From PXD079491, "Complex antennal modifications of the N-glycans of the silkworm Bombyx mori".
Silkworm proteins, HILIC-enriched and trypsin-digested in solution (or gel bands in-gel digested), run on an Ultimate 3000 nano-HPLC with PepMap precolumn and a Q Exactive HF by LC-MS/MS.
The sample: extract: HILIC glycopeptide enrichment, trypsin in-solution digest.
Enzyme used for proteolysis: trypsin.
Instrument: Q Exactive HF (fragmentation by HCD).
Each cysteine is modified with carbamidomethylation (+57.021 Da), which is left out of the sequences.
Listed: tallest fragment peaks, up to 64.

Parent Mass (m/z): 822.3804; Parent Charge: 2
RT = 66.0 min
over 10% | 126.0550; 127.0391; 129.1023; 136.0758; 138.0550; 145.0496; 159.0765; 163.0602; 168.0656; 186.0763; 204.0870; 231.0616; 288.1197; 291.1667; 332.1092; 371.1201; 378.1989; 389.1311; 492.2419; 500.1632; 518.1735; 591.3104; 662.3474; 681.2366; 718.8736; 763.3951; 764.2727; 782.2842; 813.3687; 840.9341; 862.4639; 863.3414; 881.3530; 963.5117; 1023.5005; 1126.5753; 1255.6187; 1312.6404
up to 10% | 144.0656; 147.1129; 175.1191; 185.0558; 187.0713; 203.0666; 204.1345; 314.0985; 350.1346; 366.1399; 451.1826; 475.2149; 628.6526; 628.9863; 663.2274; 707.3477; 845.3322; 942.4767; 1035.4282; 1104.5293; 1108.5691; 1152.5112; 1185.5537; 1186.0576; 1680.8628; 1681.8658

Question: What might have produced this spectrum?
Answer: DDTGEYTVTAVNSSGK
Reliability: confident

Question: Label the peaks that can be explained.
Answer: 129.1023 [y1-H2O] | 136.0758 [imm(Y)] | 147.1129 [y1] | 159.0765 [int TG] | 187.0713 [int GE] | 203.0666 [a2] | 204.1345 [y2] | 231.0616 [b2] | 288.1197 [int TGE] | 291.1667 [y3] | 314.0985 [b3-H2O] | 332.1092 [b3] | 350.1346 [int GEY] | 371.1201 [b4-H2O] | 378.1989 [y4] | 389.1311 [b4] | 451.1826 [int TGEY] | 475.2149 [y5-NH3] | 492.2419 [y5] | 500.1632 [b5-H2O] | 518.1735 [b5] | 591.3104 [y6] | 662.3474 [y7] | 663.2274 [b6-H2O] | 681.2366 [b6] | 707.3477 [y14^2] | 763.3951 [y8] | 764.2727 [b7-H2O] | 782.2842 [b7] | 813.3687 [parent-H2O^2] | 862.4639 [y9] | 863.3414 [b8-H2O] | 881.3530 [b8] | 963.5117 [y10] | 1035.4282 [b10-H2O] | 1108.5691 [y11-H2O] | 1126.5753 [y11] | 1152.5112 [b11] | 1255.6187 [y12] | 1312.6404 [y13]

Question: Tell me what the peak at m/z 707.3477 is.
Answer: The ion at m/z 707.3477 is y14^2, corresponding to the last 14 residues (TGEYTVTAVNSSGK), charge 2+.

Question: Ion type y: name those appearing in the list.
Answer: y1, y2, y3, y4, y5, y6, y7, y8, y9, y10, y11, y12, y13 and y14.

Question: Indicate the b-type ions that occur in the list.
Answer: b2, b3, b4, b5, b6, b7, b8 and b11.

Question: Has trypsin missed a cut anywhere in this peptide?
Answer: Zero missed sites.